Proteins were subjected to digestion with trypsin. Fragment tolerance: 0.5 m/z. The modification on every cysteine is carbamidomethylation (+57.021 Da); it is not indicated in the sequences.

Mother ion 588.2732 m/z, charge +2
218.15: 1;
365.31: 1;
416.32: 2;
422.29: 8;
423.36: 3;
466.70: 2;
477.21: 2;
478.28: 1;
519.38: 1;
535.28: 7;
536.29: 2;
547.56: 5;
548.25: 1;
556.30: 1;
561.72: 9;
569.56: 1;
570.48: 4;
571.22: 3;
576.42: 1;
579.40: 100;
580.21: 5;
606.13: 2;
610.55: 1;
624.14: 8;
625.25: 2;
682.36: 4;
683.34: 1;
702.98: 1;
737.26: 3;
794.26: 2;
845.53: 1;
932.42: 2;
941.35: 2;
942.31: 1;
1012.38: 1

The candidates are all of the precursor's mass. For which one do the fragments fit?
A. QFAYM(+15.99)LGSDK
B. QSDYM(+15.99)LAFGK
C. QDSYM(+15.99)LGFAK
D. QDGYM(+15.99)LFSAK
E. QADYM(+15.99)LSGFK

QDSYM(+15.99)LGFAK, listed as C. The counts of b and y ions that match are 1 for A, 5 for B, 8 for C, 3 for D and 2 for E.

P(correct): 99%
Fragment annotation: 218.15 y2 | 422.29 y4 | 477.21 b4-NH3 | 535.28 y5 | 536.29 y5 iso1 | 579.40 parent-H2O++ | 624.14 b5-NH3 | 625.25 b5-NH3 iso1 | 682.36 y6 | 683.34 y6 iso1 | 737.26 b6-NH3 | 794.26 b7-NH3 | 932.42 y8